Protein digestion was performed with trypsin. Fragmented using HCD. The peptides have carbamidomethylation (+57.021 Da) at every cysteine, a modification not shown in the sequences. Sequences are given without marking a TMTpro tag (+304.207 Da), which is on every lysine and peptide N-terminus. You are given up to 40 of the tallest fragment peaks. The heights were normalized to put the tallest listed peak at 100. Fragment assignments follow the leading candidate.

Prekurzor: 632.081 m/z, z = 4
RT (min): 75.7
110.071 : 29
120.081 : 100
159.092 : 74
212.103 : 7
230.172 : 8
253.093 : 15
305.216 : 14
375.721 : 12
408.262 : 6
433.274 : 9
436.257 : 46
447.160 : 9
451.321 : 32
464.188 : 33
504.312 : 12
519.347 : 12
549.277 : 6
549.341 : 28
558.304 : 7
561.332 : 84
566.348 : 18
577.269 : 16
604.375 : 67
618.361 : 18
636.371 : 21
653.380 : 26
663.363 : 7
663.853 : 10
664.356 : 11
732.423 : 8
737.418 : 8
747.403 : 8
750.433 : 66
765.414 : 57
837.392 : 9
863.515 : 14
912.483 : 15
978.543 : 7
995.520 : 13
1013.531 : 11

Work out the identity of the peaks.
y1+ = 451.321, y2+ = 566.348, y3+ = 653.380, y4+ = 750.433, y4++ = 375.721, y5+ = 863.515, y6+ = 978.543, y7++ = 558.304, y9++ = 663.853, b1+ = 436.257, b2+ = 549.341, b3+ = 636.371, b4+ = 765.414, b5+ = 912.483, b6+ = 1013.531, y4-H2O+ = 732.423, b3-H2O+ = 618.361, b4-H2O+ = 747.403, b6-H2O+ = 995.520, a1+ = 408.262, a4+ = 737.418, PN internal = 212.103, HD internal = 253.093, PNHD internal = 464.188, imm H = 110.071, imm F = 120.081, imm W = 159.092, tag ion = 305.216, y9++ isotope = 664.356

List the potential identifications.
MISEFTWPNHDLPSDK (prob. 99%)

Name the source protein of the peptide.
Unconventional myosin-Id (MYO1D, O94832), residues 641 to 656.

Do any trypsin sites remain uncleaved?
No missed sites.

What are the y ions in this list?
y1, y2, y3, y4, y5, y6, y7 and y9.

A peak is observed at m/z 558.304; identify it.
The identity of the m/z 558.304 peak is y7++: the last 7 residues (HDLPSDK), charge 2+.